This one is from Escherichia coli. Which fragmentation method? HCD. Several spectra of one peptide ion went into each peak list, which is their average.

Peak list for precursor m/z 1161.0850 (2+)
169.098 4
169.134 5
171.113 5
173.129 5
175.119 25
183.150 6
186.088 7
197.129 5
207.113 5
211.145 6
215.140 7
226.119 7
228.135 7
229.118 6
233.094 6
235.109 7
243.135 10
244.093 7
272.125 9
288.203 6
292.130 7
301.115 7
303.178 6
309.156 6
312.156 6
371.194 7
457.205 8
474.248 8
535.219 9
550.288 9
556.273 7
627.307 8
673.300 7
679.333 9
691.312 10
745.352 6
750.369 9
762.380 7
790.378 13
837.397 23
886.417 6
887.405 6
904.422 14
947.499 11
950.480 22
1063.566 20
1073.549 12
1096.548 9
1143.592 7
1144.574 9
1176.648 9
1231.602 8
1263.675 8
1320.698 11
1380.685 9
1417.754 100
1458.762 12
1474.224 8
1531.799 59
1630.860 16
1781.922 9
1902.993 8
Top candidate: YAGQDK(+27.99)VNPGSIILSAEMMLR
Estimated probability: 0.99
Mods: formylation on K6; Molecular formula: C100H165N27O32S2; Cleavages seen: 17 of 20; Organism: Escherichia coli
Peaks accounted for:
175.119,y1
186.088,int. GQ
207.113,a2
235.109,b2
244.093,int. QD
272.125,int. DK(+27.99)
288.203,y2
292.130,b3
301.115,int. GQD
371.194,int. DK(+27.99)V
457.205,int. GQDK(+27.99)
535.219,b5
550.288,y4
673.300,b6-H2O
679.333,y5
691.312,b6
750.369,y6
762.380,a7
790.378,b7
837.397,y7
887.405,b8-NH3
904.422,b8
950.480,y8
1063.566,y9
1176.648,y10
1263.675,y11
1320.698,y12
1417.754,y13
1531.799,y14
1630.860,y15